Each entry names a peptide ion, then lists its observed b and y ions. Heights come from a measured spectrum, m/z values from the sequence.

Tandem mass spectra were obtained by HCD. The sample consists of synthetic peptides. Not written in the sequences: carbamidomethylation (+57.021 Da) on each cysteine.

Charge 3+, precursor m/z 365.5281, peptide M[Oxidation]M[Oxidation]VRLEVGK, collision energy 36
204.134|10000 y(2);147.113|5137 y(1);303.203|3315 y(3);400.753|2507 y(7) 2+;351.219|2097 y(6) 2+;432.245|826 y(4);545.329|333 y(5);474.271|325 y(8) 2+;152.105|164 y(3) 2+;295.078|158 b(2)

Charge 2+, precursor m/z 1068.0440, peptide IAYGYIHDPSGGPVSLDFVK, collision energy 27
1202.642|10000 y(12);933.446|8394 b(8);1454.727|3933 y(14);818.420|3086 b(7);568.277|3054 b(5);1317.668|2991 y(13);393.250|2208 y(3);975.983|2150 y(18) 2+;727.867|1975 y(14) 2+;508.277|1627 y(4)
708.393|1620 y(6);894.452|1615 y(17) 2+;405.213|1461 b(4);681.361|1396 b(6);871.923|1346 b(17) 2+;147.113|1230 y(1);246.181|1107 y(2);784.409|905 y(15) 2+;1231.574|843 b(12);185.128|802 b(2)
621.361|799 y(5);1427.695|728 b(14);865.941|718 y(16) 2+;757.867|676 b(15) 2+;1567.812|626 y(15);961.535|584 y(9);945.457|582 b(18) 2+;1742.838|543 b(17);1011.502|542 y(19) 2+;904.514|509 y(8)
1514.727|493 b(15);1174.553|485 b(11);1018.557|480 y(10);714.351|426 b(14) 2+;1117.531|369 b(10);348.192|258 b(3)

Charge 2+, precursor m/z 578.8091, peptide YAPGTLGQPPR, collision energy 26
461.759|10000 y(9) 2+;922.510|981 y(9);554.305|980 y(5);369.224|660 y(3);497.277|427 y(10) 2+;497.283|427 y(4);825.458|418 y(8);235.108|384 b(2);667.389|378 y(6);768.436|291 y(7)
603.314|60 b(6);490.230|47 b(5);788.394|46 b(8);384.722|44 y(7) 2+;175.119|34 y(1);389.182|32 b(4);993.548|25 y(10);272.172|22 y(2)

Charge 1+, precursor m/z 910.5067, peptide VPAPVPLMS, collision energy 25
464.287|10000 b(5);447.227|7749 y(4);643.348|5562 y(6);805.464|3203 b(8);365.218|2876 b(4);674.424|2223 b(7);811.438|1820 y(8);714.385|1361 y(7);268.166|676 b(3);197.128|555 b(2)
561.340|395 b(6);237.090|335 y(2)

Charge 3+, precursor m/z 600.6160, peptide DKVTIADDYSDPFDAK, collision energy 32
577.298|10000 y(5);779.357|4316 y(7);858.420|2993 b(8);557.329|2074 b(5);218.150|1981 y(2);692.325|1840 y(6);289.153|1486 y(5) 2+;333.177|1395 y(3);444.245|1188 b(4);343.198|993 b(3)
244.129|934 b(2);480.245|856 y(4);628.366|778 b(6);942.420|683 y(8);743.393|677 b(7);147.113|573 y(1);1057.447|295 y(9);1172.474|232 y(10);1021.484|231 b(9);346.666|161 y(6) 2+
372.200|147 b(7) 2+;1223.543|134 b(11);429.714|128 b(8) 2+;471.714|111 y(8) 2+;314.687|99 b(6) 2+;1243.511|78 y(11);554.761|52 b(10) 2+;1108.516|37 b(10)

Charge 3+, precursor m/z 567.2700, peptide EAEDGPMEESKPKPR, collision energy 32
628.327|10000 y(11) 2+;685.840|6978 y(12) 2+;599.816|5405 y(10) 2+;497.319|3516 y(4);750.362|3198 y(13) 2+;485.769|1849 y(8) 2+;551.290|1780 y(9) 2+;712.446|1188 y(6);201.087|1125 b(2);841.489|1046 y(7)
970.532|927 y(8);272.172|863 y(2);785.880|798 y(14) 2+;421.248|784 y(7) 2+;625.414|516 y(5);1101.572|421 y(9);356.727|397 y(6) 2+;249.163|259 y(4) 2+;175.119|154 y(1);400.267|131 y(3)
330.130|113 b(3);313.211|90 y(5) 2+

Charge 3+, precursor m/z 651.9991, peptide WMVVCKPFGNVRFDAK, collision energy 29
147.113|10000 y(1);818.935|9941 y(14) 2+;218.150|7808 y(2);1150.600|6519 y(10);769.401|4836 y(13) 2+;868.924|4570 b(14) 2+;318.127|4182 b(2);884.455|3872 y(15) 2+;417.195|3328 b(3);719.867|3130 y(12) 2+
575.804|3044 y(10) 2+;639.851|2201 y(11) 2+

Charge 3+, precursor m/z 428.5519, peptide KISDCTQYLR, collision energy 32
451.266|10000 y(3);579.325|4680 y(4);175.119|4097 y(1);288.203|2966 y(2);444.245|2418 b(4);680.373|1115 y(5);604.276|1056 b(5);242.186|696 b(2);705.324|564 b(6);329.218|532 b(3)
833.382|173 b(7);226.137|155 y(3) 2+;840.403|118 y(6);302.642|59 b(5) 2+

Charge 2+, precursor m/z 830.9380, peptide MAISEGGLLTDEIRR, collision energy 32
565.320|10000 y(10) 2+;175.119|9346 y(1);573.347|8569 y(4);203.085|7197 b(2);729.899|4226 y(13) 2+;673.357|3892 y(12) 2+;316.169|3184 b(3);765.418|2876 y(14) 2+;444.304|2109 y(3);1345.707|2043 y(12)
1486.757|1956 b(14);1129.632|1598 y(10);789.421|1519 y(6);1088.529|1423 b(11);759.371|1407 b(8);902.505|1387 y(7);688.374|1047 y(5);403.201|894 b(4);629.841|847 y(11) 2+

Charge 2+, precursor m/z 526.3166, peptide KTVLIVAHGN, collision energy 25
923.531|10000 y(9);497.247|9500 y(5);460.290|8458 b(9) 2+;431.779|8140 b(8) 2+;822.483|7373 y(8);610.331|6949 y(6);723.415|6123 y(7);398.178|5653 y(4);555.386|5500 b(5);327.141|5381 y(3)
230.150|3756 b(2);442.302|3428 b(4);725.492|3032 b(7);654.455|2566 b(6);329.218|2443 b(3);190.082|2210 y(2);862.551|1812 b(8);133.061|972 y(1);411.745|271 y(8) 2+;462.269|264 y(9) 2+
919.572|177 b(9);362.211|169 y(7) 2+